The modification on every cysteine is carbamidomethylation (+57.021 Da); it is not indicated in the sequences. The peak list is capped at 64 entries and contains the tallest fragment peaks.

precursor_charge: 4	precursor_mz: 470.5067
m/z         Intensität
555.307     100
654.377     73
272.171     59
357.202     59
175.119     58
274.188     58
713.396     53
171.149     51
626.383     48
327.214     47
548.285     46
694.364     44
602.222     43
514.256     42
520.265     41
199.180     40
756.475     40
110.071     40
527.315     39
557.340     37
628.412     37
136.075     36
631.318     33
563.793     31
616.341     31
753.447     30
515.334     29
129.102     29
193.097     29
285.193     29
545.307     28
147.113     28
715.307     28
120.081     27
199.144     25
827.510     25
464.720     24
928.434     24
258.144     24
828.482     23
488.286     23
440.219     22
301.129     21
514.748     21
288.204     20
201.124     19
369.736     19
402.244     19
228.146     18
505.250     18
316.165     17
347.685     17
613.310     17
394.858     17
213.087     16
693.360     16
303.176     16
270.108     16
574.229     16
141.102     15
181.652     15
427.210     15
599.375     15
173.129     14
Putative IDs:
- ARVPMVVVVGDHATYHK | 0.99
PTMs: none | Monoisotopic mass: 1877.9934 Da | Error: +2.3 ppm | Matched intensity: 34% | Backbone bonds with an ion: 9 of 16 | Organism: Mycobacterium tuberculosis | Observed mass: 1877.998 Da | Order not fixed by the main ion series: A1-R2, P4-M5, G10-A13, T14-H16
Peaks accounted for: 110.071: imm H; 129.102: y1-H2O; 136.075: imm Y; 147.113: y1; 228.146: b2; 327.214: b3; 464.720: y8^2; 505.250: y9-H2O^2; 514.256: y9^2; 527.315: a5; 548.285: y4; 555.307: b5; 563.793: y10^2; 613.310: y11^2; 626.383: a6; 654.377: b6; 753.447: b7; 928.434: y8
Probably co-isolated: IAQLLVQR [z=2] - 175.119: y1; 303.176: y2; 402.244: y3; 515.334: y4; 628.412: y5; 756.475: y6; 827.510: y7

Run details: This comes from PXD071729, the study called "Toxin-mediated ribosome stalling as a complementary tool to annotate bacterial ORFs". The specimen is from Mycobacterium tuberculosis H37Rv. Peptides were produced with trypsin as the protease. Source instrument: Orbitrap Eclipse.